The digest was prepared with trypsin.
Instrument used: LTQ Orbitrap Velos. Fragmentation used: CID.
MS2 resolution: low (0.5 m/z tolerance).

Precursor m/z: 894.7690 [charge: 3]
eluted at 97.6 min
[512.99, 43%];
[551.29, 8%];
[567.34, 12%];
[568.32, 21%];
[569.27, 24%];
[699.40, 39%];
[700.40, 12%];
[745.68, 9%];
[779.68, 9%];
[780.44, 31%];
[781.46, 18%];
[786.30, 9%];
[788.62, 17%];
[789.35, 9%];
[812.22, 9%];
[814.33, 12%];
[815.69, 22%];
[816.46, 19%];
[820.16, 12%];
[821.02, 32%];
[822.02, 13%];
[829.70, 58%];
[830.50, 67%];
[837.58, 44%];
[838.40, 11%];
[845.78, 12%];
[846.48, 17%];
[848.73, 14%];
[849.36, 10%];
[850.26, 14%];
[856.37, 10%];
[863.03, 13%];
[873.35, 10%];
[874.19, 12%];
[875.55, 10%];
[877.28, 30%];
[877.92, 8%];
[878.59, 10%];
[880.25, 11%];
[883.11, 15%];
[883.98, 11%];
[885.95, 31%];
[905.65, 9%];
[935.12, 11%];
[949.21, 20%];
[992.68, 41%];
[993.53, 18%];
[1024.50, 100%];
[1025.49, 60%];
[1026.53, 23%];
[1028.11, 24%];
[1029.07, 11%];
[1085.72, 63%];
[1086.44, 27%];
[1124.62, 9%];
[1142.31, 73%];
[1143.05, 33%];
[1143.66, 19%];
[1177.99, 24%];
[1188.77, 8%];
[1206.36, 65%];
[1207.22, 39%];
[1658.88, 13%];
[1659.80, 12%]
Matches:
- N[Deamidated]GVGALDASSLSYDHAVPLDPVNVDR (prob. 65%)
- other (prob. 35%)
Neutral mass: 2681.285 Da
Peak assignments: 699.40 y(6), 814.33 y(7), 1024.50 y(9), 848.73 y(15)^2, 905.65 y(16)^2, 949.21 y(17)^2, 1028.11 y(19)^2, 1085.72 y(20)^2, 1142.31 y(21)^2, 1177.99 y(22)^2, 1206.36 y(23)^2, 837.58 y(24)^3, 786.30 b(9), 873.35 b(10), 780.44 b(16)^2, 1658.88 b(17), 829.70 b(17)^2, 878.59 b(18)^2, 935.12 b(19)^2, 821.02 b(17)-18^2, 512.99 y(9)^2 or b(6), 856.37 b(10)-17 or y(25)^3, 992.68 y(18)^2 or b(20)^2, 700.40 y(6) M+1, 1025.49 y(9) M+1, 1659.80 b(17) M+1